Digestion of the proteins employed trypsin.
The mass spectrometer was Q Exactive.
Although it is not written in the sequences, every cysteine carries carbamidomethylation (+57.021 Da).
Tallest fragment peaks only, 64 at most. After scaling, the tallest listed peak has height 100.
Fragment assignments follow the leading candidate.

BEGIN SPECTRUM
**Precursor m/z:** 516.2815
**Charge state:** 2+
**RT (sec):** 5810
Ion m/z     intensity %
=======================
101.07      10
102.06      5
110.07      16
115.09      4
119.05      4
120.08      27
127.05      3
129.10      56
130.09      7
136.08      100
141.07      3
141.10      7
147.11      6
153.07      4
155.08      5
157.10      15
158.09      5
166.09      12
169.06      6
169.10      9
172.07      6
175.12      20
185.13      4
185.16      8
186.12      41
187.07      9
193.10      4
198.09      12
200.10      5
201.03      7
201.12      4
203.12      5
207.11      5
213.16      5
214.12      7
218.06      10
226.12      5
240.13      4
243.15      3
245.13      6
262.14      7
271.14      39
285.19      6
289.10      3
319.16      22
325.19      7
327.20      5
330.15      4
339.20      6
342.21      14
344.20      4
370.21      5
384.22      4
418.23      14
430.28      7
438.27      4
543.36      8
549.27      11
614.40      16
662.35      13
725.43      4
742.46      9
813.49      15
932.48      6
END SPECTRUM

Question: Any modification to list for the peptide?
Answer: No, nothing to report.

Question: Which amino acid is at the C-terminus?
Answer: Aspartate (D)

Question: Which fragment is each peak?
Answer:
mz,ion
262.14,y2 +KD
319.16,y3 +G
418.23,y4 +V
549.27,y5 +M
662.35,y6 +I
932.48,y9 +GNV
157.10,b2 +VG
271.14,b3 +N
370.21,b4 +V
129.10,a2
243.15,a3
342.21,a4
285.19,internal VGK
327.20,internal NVI
344.20,internal VIM
384.22,internal GNVI

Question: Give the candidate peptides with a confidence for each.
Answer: VGNVIMVGKD
Conf.: confident

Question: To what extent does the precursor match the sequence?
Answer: Error +0.3 ppm vs. calculated m/z 516.2813.

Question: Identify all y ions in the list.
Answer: y2, y3, y4, y5, y6 and y9.

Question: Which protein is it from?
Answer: Elongation factor P (efp, Q7WLA9), residues 9 to 18.

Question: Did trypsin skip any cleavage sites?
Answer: 1 left uncut: after K9.